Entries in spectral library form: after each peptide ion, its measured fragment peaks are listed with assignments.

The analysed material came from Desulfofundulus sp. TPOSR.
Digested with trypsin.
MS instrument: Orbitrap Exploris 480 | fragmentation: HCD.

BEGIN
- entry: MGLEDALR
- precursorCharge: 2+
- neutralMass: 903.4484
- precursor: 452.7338
#m/z|intensité|attribution
773.590|7|
773.418|100|y7
717.408|8|
716.392|25|y6
701.434|7|
603.311|49|y5
588.352|5|
585.296|4|y5-H2O
564.956|4|
535.350|5|
529.802|9|
474.269|22|y4
359.242|16|y3
358.703|4|y6++
358.159|4|
345.225|4|
319.048|3|
302.155|7|b3
288.206|4|y2
249.163|5|
245.080|4|int. ED
215.140|4|
200.105|5|
189.070|18|b2
175.642|4|
175.119|22|y1
173.093|4|
171.114|5|int. GL
161.076|6|a2
158.093|6|y1-NH3
157.135|4|
147.113|5|
145.098|9|
143.119|8|int. GL-CO
129.103|10|
126.270|3|
120.082|9|
110.072|5|
104.053|54|M immonium
101.071|4|
END
ID confidence: confident, 99%